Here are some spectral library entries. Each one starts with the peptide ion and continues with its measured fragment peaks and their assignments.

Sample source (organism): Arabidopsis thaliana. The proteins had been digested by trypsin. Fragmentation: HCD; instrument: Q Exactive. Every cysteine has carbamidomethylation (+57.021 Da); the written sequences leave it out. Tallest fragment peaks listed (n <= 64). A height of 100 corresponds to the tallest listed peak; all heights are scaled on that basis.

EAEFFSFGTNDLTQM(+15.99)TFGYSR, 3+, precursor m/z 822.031
```
173.092 / 22 a2+
175.119 / 24 y1+
183.076 / 26 b2-H2O+
201.087 / 35 b2+
201.124 / 10
207.113 / 9 int FS-CO
226.248 / 100
230.077 / 11 int ND
230.114 / 15 int TQ
235.108 / 10 int FS
262.151 / 54 y2+
267.149 / 9
277.118 / 27 int EF
284.124 / 12
312.119 / 33 b3-H2O+
330.130 / 50 b3+
348.156 / 16 int AEF
388.147 / 15 int GTND
425.215 / 18 y3+
431.194 / 12
449.202 / 12 a4+
459.188 / 36 b4-H2O+
477.199 / 17 b4+
482.235 / 71 y4+
494.221 / 17 y8-H2O++
503.227 / 13 y8++
535.215 / 10
546.222 / 13
553.752 / 20 y9++
596.273 / 11 a5+
606.257 / 16 b5-H2O+
622.248 / 21
624.267 / 20 b5+
629.304 / 71 y5+
675.278 / 9
693.290 / 23 b6-H2O+
711.299 / 12 b6+
712.346 / 9 y6-H2O+
730.353 / 78 y6+
769.313 / 10
775.353 / 9 y13++
786.354 / 14
794.858 / 18 y14-H2O++
803.862 / 12 y14++
813.393 / 27 y7-CH4SO+
840.359 / 11 b7-H2O+
858.369 / 8 b7+
859.377 / 17 y7-H2O+
868.385 / 13 y15-H2O++
877.389 / 86 y7+
912.401 / 23 y16-NH3++
920.911 / 21 y16++
941.445 / 28 y8-CH4SO+
985.939 / 11 y17-NH3++
988.429 / 11 y8-NH3+
994.449 / 16 y17++
998.425 / 9 b9-H2O+
1005.447 / 65 y8+
1042.493 / 33 y9-CH4SO+
1089.483 / 11
1106.494 / 77 y9+
1219.581 / 14 y10+
1245.507 / 20 b11+
1334.604 / 13 y11+
```
Confidence: confident

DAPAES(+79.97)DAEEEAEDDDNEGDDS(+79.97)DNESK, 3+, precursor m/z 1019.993
```
226.241 / 14
234.145 / 53 y2+
259.093 / 13 int EE
284.124 / 15 b3+
298.140 / 20 int PAE
316.114 / 9 int DAE
345.177 / 8 y3-H2O+
355.161 / 11 b4+
363.188 / 14 y3+
477.230 / 22 y4+
482.189 / 9
484.203 / 12 b5+
553.226 / 13 b6-H3PO4+
580.164 / 12 int PAES(+79.97)D
589.173 / 12
592.258 / 10 y5+
651.202 / 8 b6+
661.278 / 9 y6-H3PO4+
682.269 / 13
739.290 / 20 b8-H3PO4+
759.256 / 17 y6+
760.249 / 10
776.305 / 27 y7-H3PO4+
780.244 / 15
789.254 / 12
811.311 / 13
837.267 / 12 b8+
864.806 / 8
868.332 / 25 b9-H3PO4+
874.282 / 18 y7+
882.274 / 10 y15++
891.342 / 13
909.285 / 25 y16-NH3++
913.792 / 12
917.792 / 12 y16++
918.294 / 18 y16++ isotope
940.358 / 12
948.356 / 63 y9-H3PO4+
966.307 / 21 b9+
982.319 / 10 y17++
989.310 / 17 y8+
997.374 / 17 b10-H3PO4+
1028.318 / 8 y9-H2O+
1029.319 / 11 y9-H2O+ isotope
1038.329 / 20 y18-NH3++
1046.331 / 100 y9+
1059.393 / 10
1077.403 / 12 y10-H3PO4+
1095.352 / 24 b10+
1109.370 / 11
1126.418 / 23 b11-H3PO4+
1157.362 / 16 y10-H2O+
1175.377 / 13 y10+
1191.441 / 9 y11-H3PO4+
1197.455 / 15 b12-H3PO4+
1224.393 / 28 b11+
1289.423 / 13 y11+
1295.434 / 16 b12+
1326.503 / 8 b13-H3PO4+
1404.450 / 14 y12+
1424.477 / 14 b13+
1519.478 / 14 y13+
1536.520 / 10 y14-H3PO4+
1634.499 / 17 y14+
```
Confidence: confident